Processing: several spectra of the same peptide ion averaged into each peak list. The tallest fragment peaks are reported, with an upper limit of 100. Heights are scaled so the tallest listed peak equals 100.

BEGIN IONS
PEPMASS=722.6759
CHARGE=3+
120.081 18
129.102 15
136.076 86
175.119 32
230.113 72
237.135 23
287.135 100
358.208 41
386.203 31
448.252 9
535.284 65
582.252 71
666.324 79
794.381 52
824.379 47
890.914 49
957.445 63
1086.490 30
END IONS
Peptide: TQGVPPSQGDLEYQMSTTAR, 0.99
Chemical formula: C90H144N26O34S; Monoisotopic mass: 2165.0059 Da; Matched intensity: 88%; Bonds covered: 10 of 19; From protein: Junction plakoglobin (JUP, P14923); Residues: 62-81; Residues whose order the peaks leave open: T1-Q2, P5-L11, T17-A19
Assignments: 287.135 [b3] | 136.076 [imm(Y)] | 666.324 [y6] | 230.113 [b2] | 582.252 [PPSQGD internal] | 535.284 [y5] | 957.445 [y8] | 794.381 [y7] | 890.914 [y16^2] | 358.208 [a4] | 175.119 [y1] | 386.203 [b4] | 1086.490 [y9] | 448.252 [y4]

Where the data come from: The material is from Homo sapiens. Frag. method: HCD.